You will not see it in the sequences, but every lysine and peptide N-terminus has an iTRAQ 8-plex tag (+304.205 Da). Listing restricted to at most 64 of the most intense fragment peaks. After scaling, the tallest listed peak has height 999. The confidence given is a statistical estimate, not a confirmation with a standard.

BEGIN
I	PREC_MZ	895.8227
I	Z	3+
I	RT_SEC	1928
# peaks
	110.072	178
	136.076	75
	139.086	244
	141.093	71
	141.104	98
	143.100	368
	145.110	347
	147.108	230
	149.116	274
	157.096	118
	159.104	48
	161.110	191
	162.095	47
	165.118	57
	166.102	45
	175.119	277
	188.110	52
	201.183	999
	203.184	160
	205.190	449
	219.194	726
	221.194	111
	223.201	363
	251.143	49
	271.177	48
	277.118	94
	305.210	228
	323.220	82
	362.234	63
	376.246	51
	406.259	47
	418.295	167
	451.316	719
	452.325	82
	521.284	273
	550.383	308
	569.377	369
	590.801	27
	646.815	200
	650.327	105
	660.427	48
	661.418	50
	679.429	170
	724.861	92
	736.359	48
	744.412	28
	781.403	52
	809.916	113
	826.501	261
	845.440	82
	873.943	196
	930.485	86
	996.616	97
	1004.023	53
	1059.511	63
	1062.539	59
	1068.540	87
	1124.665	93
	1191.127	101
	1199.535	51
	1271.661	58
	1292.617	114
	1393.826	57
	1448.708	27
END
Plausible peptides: {"TDELREEDVGLGAGLFEVK": 0.99}
Modified residues: only the fixed ones
Formula: C104[13C]14H193N29[15N]2O39
Theoretical neutral mass: 2684.4482 Da
Error: -0.7 ppm
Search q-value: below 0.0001
Assigned peaks:
m/z 451.316: y1
m/z 550.383: y2
m/z 679.429: y3
m/z 826.501: y4
m/z 996.616: y6
m/z 1124.665: y8
m/z 1393.826: y11
m/z 406.259: b1
m/z 521.284: b2
m/z 650.327: b3
m/z 1292.617: b8
m/z 646.815: b8(2+)
m/z 1448.708: b10
m/z 724.861: b10(2+)
m/z 781.403: b11(2+)
m/z 809.916: b12(2+)
m/z 845.440: b13(2+)
m/z 873.943: b14(2+)
m/z 930.485: b15(2+)
m/z 1004.023: b16(2+)
m/z 1068.540: b17(2+)
m/z 661.418: y3-H2O
m/z 305.210: tag ion

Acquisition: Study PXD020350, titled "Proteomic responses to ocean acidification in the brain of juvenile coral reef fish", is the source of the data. This one is from Acanthochromis polyacanthus. Digested with trypsin. The mass spectrometer used for acquisition was Q Exactive HF.